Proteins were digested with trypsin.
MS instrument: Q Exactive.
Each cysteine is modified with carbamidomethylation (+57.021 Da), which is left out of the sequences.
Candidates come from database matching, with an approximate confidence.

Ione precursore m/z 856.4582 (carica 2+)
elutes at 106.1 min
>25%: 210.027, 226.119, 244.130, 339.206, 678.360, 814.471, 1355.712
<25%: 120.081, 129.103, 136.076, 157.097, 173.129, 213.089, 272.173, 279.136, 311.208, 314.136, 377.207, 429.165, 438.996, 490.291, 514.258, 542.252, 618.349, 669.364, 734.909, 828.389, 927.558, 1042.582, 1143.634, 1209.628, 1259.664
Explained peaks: y3 (377.207) | y4 (490.291) | y6 (618.349) | y8 (814.471) | y9 (927.558) | y10 (1042.582) | y11 (1143.634) | y13 (1355.712) | y13^2 (678.360) | y14^2 (734.909) | b2 (157.097) | b3 (244.130) | b3-H2O (226.119) | b4-H2O (339.206) | a2 (129.103) | int(PD) (213.089) | int(PDT) (314.136) | int(PDTD) (429.165) | int(PDTDL) (542.252)
Match: GVSLPDTDLPVGALTEK (99%)
Calculated monoisotopic mass: 1710.9040 Da
Mass error: -1.2 ppm